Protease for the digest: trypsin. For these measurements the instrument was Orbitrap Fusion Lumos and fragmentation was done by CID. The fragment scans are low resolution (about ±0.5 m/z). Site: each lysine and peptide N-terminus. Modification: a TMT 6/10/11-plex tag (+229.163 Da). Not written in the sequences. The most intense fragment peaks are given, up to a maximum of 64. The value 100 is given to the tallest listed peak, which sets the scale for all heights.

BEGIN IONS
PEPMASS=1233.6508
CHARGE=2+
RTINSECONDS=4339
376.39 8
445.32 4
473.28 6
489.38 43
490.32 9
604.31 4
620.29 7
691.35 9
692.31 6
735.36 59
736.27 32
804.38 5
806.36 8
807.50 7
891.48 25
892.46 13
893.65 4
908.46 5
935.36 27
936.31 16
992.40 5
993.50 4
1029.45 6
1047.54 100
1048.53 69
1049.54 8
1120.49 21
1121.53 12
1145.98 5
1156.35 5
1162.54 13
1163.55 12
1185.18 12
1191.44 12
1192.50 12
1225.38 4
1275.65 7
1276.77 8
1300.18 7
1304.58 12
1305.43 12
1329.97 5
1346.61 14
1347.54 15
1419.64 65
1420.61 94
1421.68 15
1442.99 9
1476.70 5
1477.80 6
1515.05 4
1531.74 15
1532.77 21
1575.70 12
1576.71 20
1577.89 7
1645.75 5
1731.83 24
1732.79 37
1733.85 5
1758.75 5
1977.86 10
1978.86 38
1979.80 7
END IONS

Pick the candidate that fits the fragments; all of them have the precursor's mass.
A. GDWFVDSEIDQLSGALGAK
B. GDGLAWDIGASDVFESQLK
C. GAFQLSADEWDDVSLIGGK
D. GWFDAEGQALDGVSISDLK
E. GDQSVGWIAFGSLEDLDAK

Candidate D, GWFDAEGQALDGVSISDLK.

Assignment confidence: 0.99
Fragment annotation: {"y8+": 1047.54, "y8+ M+1": 1048.53, "b11+": 1419.64, "b4+": 735.36, "y2+": 489.38, "b4+ M+1": 736.27, "b6+": 935.36, "y6+": 891.48, "y15+": 1731.83, "b8+": 1120.49, "b6+ M+1": 936.31, "y13+": 1531.74, "y11+ M+1": 1347.54, "y11+": 1346.61, "y9+": 1162.54, "y6+ M+1": 892.46, "b13+": 1575.70, "y9+ M+1": 1163.55, "b8+ M+1": 1121.53, "b10+ M+1": 1305.43, "b9+": 1191.44, "b10+": 1304.58, "b17+": 1977.86, "y2+ M+1": 490.32, "y4+": 691.35, "b5+": 806.36, "y1+": 376.39, "y10+": 1275.65, "b3+": 620.29, "y8-H2O+": 1029.45, "b12+ M+1": 1477.80, "b2+": 473.28, "b15-NH3+": 1758.75, "b12+": 1476.70, "b7+": 992.40, "y5+": 804.38, "b14-NH3+": 1645.75, "y3+": 604.31, "a2+": 445.32}